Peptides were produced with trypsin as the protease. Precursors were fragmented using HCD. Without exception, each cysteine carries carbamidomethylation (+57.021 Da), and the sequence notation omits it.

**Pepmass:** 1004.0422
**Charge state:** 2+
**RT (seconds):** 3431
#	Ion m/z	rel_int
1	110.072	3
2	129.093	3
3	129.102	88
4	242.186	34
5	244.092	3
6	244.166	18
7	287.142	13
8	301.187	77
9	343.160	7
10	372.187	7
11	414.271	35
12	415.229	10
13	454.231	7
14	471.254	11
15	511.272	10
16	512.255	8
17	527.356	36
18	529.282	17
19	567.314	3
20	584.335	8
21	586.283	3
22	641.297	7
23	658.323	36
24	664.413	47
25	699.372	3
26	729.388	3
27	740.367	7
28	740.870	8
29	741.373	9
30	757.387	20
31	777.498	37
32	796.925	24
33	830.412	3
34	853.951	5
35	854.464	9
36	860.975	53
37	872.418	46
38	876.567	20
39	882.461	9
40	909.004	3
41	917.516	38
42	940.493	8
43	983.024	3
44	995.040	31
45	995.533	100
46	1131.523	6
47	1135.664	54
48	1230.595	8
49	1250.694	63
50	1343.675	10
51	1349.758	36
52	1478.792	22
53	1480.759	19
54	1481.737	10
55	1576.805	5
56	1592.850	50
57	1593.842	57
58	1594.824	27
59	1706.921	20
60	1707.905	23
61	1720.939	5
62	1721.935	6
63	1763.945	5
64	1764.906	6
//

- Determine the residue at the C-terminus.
  K (lysine).

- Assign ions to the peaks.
  y2 at 244.166, y3 at 301.187, y4 at 414.271, y5 at 527.356, y6 at 664.413, y7 at 777.498, y8 at 876.567, y10 at 1135.664, y11 at 1250.694, y12 at 1349.758, y13 at 1478.792, y14 at 1592.850, y14^2 at 796.925, y15 at 1720.939, y15^2 at 860.975, y16^2 at 917.516, b2 at 287.142, b4 at 529.282, b5 at 658.323, b6 at 757.387, b7 at 872.418, b9 at 1131.523, b10 at 1230.595, b11 at 1343.675, b12^2 at 740.870, b14^2 at 853.951, b15^2 at 882.461, y1-H2O at 129.102, y16-NH3^2 at 909.004, b4-H2O at 511.272, b4-NH3 at 512.255, b5-NH3 at 641.297, b6-NH3 at 740.367, b13-NH3 at 1576.805, parent-H2O^2 at 995.040, parent-NH3^2 at 995.533, int IK at 242.186, int NE at 244.092, int NEV at 343.160, int KNE at 372.187, int KNEV at 471.254, immonium H at 110.072, b12^2 13C at 741.373, y14 13C at 1593.842, y15 13C at 1721.935

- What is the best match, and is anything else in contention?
  (+42.01)-MIKNEVDMQVLHLLGPK - high

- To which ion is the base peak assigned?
  The peak at m/z 995.533 is the ion parent-NH3^2, which here means the whole peptide after loss of ammonia.

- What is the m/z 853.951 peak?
  At m/z 853.951: b14^2, corresponding to the first 14 residues (MIKNEVDMQVLHLL), charge 2+.

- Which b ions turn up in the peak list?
  b2, b4, b5, b6, b7, b9, b10, b11, b12, b14 and b15.

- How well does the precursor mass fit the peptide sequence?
  We calculate m/z 1004.0419, so the error is +0.3 ppm.